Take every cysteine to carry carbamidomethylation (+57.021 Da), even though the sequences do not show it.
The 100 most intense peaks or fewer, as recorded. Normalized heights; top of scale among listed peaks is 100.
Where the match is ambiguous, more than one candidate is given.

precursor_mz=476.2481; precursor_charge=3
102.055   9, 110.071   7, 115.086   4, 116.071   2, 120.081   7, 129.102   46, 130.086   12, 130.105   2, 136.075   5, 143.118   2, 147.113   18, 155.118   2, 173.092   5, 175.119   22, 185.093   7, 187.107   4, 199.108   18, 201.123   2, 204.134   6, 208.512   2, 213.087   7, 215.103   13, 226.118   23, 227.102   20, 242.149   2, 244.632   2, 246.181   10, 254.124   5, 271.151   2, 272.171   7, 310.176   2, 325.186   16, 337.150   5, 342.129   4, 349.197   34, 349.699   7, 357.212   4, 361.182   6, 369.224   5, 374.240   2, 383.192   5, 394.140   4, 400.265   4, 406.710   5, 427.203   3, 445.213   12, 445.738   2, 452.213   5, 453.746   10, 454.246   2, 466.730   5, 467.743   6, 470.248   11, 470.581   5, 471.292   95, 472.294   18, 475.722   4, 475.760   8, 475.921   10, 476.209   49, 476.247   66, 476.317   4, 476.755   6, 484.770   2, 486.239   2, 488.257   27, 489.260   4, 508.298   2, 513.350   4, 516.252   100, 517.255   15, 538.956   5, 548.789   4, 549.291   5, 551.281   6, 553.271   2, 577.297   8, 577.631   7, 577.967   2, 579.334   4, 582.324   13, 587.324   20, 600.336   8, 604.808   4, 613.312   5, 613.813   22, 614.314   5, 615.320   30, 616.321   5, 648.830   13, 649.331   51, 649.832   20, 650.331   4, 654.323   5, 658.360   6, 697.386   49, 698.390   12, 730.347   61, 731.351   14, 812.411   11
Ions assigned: y1 +K = 147.113; y2 +V = 246.181; y3 +Q = 374.240; y4 +P = 471.292; y5 +E = 600.336; y6 +P = 697.386; y6++ = 349.197; y7 +D = 812.411; y7++ = 406.710; b2 +NR = 271.151; b4 +SS = 445.213; b5 +A = 516.252; b6 +V = 615.320; b7 +D = 730.347; y1-H2O = 129.102; y1-NH3 = 130.086; y3-NH3 = 357.212; y5-H2O = 582.324; b2-NH3 = 254.124; b4-H2O = 427.203; a5 = 488.257; a6 = 587.324; precursor-H2O+++ = 470.248; precursor+++ = 476.247; int(DP-CO) = 185.093; int(VD-CO) = 187.107; int(PE-CO) = 199.108; int(DP) = 213.087; int(VD) = 215.103; int(PQ) = 226.118; int(PE) = 227.102; int(PQV) = 325.186; int(DPE) = 342.129; int(AVDP) = 383.192; int(PEPQ) = 452.213; int(PEPQV) = 551.281; imm(E) = 102.055; y1-H2O M+1 = 130.105; y6++ M+1 = 349.699; precursor-H2O+++ M+1 = 470.581; y4 M+1 = 472.294; a5 M+1 = 489.260; b5 M+1 = 517.255; b6 M+1 = 616.321; y6 M+1 = 698.390; b7 M+1 = 731.351
Best match: NRSSAVDPEPQVK
Confidence: 0.99
Mass error: +0.9 ppm; Matched intensity: 69%; Bonds covered: 10 of 12; From protein: Heterochromatin protein 1-binding protein 3 (HP1BP3, Q5SSJ5); Location: 246-258; Taxon: Homo sapiens; Precursor neutral mass: 1425.722 Da

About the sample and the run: The biological source of the sample is Homo sapiens. Recorded for this sample: material: right atrium biopsy; clinical group: mitral valve regurgitation; fraction: 7. The protease used was trypsin. Fragmentation: HCD; instrument: Q Exactive.